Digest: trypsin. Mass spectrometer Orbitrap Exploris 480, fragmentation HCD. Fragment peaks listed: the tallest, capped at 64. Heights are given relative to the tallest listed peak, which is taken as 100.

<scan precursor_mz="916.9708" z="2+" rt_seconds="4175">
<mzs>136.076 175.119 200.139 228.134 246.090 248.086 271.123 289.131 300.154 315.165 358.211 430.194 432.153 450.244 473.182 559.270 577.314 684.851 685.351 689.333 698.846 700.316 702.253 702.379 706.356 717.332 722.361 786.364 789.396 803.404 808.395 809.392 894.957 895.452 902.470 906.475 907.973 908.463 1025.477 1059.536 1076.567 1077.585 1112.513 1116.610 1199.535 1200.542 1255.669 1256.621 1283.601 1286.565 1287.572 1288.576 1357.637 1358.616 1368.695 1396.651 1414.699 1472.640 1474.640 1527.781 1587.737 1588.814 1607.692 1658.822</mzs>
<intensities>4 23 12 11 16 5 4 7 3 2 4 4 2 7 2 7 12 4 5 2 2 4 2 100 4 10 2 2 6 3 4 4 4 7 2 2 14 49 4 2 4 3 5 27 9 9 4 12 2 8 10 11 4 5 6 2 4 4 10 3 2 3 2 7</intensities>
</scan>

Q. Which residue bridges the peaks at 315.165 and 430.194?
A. The gap equals 115.029 and corresponds to aspartate (D), which has a residue mass of 115.027.

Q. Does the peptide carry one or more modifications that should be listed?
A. Negative.

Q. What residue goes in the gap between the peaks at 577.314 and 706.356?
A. The two peaks differ by 129.042; this matches glutamate (E), residue mass 129.043.

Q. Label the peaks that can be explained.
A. 175.119 -> y1 +R, 577.314 -> y5, 706.356 -> y6 +E, 906.475 -> y8 +SI, 1116.610 -> y10 +PI, 702.379 -> y12^2+ +MR, 803.404 -> y14^2+ +SD, 228.134 -> b2 +NL, 315.165 -> b3 +S, 430.194 -> b4 +D, 717.332 -> b6 +MR, 1256.621 -> b11, 1414.699 -> b13 +TG, 1527.781 -> b14 +I, 1658.822 -> b15 +M, 289.131 -> y2-17, 689.333 -> y6-17, 1255.669 -> y11-17, 700.316 -> b6-17, 698.846 -> b13-18^2+, 200.139 -> a2, 907.973 -> parent-18^2+, 908.463 -> parent-17^2+

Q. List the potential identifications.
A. NLSDMRPISIETGIMR
Estimated confidence: 99%

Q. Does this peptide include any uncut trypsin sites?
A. Missed sites: 0.

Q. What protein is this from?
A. Ribonuclease PH (rph, A1AXY3), residues 8 to 23.

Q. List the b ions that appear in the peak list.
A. b2, b3, b4, b6, b11, b13, b14 and b15.

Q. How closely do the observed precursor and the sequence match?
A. Theoretical m/z 916.9715; mass error -0.8 ppm.